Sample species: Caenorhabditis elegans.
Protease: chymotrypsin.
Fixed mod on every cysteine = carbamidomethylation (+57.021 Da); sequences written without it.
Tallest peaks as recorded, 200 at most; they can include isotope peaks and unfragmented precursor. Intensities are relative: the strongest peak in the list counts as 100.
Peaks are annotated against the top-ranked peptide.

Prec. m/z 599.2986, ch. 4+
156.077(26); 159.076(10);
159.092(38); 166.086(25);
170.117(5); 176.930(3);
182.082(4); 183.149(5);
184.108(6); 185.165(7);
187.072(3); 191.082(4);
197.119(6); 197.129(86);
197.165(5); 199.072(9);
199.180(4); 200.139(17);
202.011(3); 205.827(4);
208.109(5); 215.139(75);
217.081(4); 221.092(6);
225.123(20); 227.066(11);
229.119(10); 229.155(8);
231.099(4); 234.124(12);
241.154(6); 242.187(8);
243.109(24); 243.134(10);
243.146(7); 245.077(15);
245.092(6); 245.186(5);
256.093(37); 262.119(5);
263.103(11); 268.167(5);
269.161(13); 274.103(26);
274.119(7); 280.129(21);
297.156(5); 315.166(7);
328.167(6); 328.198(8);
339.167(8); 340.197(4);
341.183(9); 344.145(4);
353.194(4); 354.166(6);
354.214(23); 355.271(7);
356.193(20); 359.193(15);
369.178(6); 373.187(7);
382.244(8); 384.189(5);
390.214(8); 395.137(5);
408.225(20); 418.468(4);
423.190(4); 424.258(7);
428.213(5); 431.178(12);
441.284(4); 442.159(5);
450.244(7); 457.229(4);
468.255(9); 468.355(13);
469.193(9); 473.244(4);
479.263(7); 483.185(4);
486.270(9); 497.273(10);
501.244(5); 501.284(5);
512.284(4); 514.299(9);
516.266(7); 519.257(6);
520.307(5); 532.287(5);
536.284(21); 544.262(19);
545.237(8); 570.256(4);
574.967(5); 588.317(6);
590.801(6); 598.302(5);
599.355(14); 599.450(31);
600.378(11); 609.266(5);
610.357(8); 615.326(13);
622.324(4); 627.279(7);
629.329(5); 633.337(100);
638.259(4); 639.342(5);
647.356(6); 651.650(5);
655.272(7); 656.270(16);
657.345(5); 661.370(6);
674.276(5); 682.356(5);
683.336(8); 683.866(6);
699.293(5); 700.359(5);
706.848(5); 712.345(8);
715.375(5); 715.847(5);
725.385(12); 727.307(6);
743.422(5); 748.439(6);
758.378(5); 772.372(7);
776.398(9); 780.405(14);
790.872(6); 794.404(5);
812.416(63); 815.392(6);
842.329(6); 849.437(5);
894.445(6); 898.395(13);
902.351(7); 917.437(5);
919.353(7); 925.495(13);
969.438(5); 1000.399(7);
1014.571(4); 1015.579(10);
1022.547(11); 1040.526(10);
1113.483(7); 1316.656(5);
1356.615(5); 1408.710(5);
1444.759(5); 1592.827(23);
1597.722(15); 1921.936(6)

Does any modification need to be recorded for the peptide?
Negative.

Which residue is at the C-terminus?
Residue: phenylalanine (F).

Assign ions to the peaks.
159.092 is immonium W; 166.086 is y1; 215.139 is a2; 225.123 is b2-H2O; 243.109 is int. ANG; 243.134 is b2; 262.119 is y2-H2O; 263.103 is y2-NH3; 280.129 is y2; 315.166 is int. KDA; 354.166 is b3-H2O; 354.214 is int. PGAK; 373.187 is int. FPGA; 390.214 is y3-H2O; 408.225 is y3; 468.255 is int. PGAKN; 469.193 is b4-H2O; 479.263 is y4; 501.244 is int. WKDA; 519.257 is y5-NH3; 536.284 is y5; 545.237 is int. DWKD; 633.337 is y6; 647.356 is y12++; 655.272 is b5-H2O; 780.405 is y7; 894.445 is y8; 898.395 is b7-H2O; 969.438 is b8-H2O; 1022.547 is y9

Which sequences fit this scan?
1) ELEDWKDANGTIKNFPGAKNF | firm, 99%

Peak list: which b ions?
b2.

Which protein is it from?
Glutamate dehydrogenase (gdh-1, Q23621), residues 325 to 345.

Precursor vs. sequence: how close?
Theoretical m/z = 599.2986, thus error = 0.0 ppm.